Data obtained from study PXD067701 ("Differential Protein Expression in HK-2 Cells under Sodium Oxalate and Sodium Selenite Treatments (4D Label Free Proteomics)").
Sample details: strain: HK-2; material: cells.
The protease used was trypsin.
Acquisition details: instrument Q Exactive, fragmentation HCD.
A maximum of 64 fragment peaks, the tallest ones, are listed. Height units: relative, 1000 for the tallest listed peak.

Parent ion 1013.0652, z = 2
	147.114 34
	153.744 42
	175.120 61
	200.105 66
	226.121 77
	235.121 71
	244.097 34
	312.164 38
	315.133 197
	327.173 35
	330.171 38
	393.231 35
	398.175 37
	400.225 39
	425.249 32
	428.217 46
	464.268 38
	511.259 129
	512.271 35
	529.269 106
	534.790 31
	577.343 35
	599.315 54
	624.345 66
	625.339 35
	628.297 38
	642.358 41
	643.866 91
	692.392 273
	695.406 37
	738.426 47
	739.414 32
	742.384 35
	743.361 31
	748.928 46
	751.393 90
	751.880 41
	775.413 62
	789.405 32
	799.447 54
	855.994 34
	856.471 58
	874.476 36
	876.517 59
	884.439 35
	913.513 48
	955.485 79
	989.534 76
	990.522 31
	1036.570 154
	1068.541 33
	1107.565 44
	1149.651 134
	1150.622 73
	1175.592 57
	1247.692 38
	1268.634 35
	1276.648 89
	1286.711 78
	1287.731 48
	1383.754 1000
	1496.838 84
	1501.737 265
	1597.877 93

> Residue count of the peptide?
A total of 18 residues.

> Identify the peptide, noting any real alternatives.
AQDITLPHLC(+57.02)SVLLAFAR (prob. 0.99)

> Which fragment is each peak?
* 175.12 = y1
* 200.11 = b2
* 235.12 = internal PH
* 244.10 = internal QD
* 315.13 = b3
* 393.23 = y3
* 400.23 = a4
* 428.22 = b4
* 464.27 = y4
* 511.26 = b5-H2O
* 529.27 = b5
* 577.34 = y5
* 624.35 = b6-H2O
* 642.36 = b6
* 643.87 = y11^2+
* 692.39 = y12^2+
* 739.41 = b7
* 748.93 = y13^2+
* 799.45 = y14^2+
* 855.99 = y15^2+
* 876.52 = y8
* 913.51 = y16^2+
* 989.53 = b9
* 1036.57 = y9
* 1149.65 = y10
* 1286.71 = y11
* 1383.75 = y12
* 1496.84 = y13
* 1597.88 = y14

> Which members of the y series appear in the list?
y1, y3, y4, y5, y8, y9, y10, y11, y12, y13, y14, y15 and y16.

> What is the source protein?
FAST kinase domain-containing protein 4 (TBRG4, Q969Z0), residues 361 to 378.

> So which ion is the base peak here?
m/z 1383.754 represents y12, namely the last 12 residues (PHLCSVLLAFAR), charge 1+.

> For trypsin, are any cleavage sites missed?
Zero.